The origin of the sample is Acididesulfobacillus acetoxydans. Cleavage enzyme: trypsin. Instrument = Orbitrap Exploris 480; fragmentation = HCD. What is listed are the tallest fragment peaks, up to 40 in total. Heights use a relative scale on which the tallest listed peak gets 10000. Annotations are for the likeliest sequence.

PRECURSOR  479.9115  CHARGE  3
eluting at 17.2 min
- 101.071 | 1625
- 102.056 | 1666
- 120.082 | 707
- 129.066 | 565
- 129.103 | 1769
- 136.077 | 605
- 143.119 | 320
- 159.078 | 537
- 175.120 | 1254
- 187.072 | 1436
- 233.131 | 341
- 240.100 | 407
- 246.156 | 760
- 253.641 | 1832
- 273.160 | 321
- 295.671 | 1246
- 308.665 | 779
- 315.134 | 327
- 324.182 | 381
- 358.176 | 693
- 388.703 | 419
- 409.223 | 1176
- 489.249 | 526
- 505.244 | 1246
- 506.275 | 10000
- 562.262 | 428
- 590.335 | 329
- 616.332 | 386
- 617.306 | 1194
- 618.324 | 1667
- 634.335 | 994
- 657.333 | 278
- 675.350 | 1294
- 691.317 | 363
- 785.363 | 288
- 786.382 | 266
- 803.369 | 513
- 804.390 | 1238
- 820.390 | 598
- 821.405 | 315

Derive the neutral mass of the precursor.
Take the m/z, subtract 1.00728, multiply what remains by 3, and you get 1436.713 Da.

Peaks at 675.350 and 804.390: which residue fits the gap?
The spacing comes out at 129.040. That corresponds to glutamate (E), residue mass 129.043.

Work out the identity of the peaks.
- 175.120: y1
- 246.156: y2
- 409.223: y3
- 506.275: y4
- 253.641: y4++
- 634.335: y5
- 820.390: y7
- 358.176: b4
- 505.244: b5
- 618.324: b6
- 675.350: b7
- 804.390: b8
- 489.249: y4-NH3
- 617.306: y5-NH3
- 803.369: y7-NH3
- 657.333: b7-H2O
- 786.382: b8-H2O
- 590.335: a6
- 159.078: internal GE-CO
- 187.072: internal GE
- 315.134: internal GEQ
- 101.071: imm. Q
- 102.056: imm. E
- 120.082: imm. F
- 136.077: imm. Y

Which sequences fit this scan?
GGKDFLGEQPYAR
Confidence in the match: 99%

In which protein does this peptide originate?
Glycerol-3-phosphate dehydrogenase (DEACI_1302, A0A8S0W7E1), residues 326 to 338.

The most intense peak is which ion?
m/z 506.275 corresponds to y4, i.e. the last 4 residues (PYAR), charge 1+.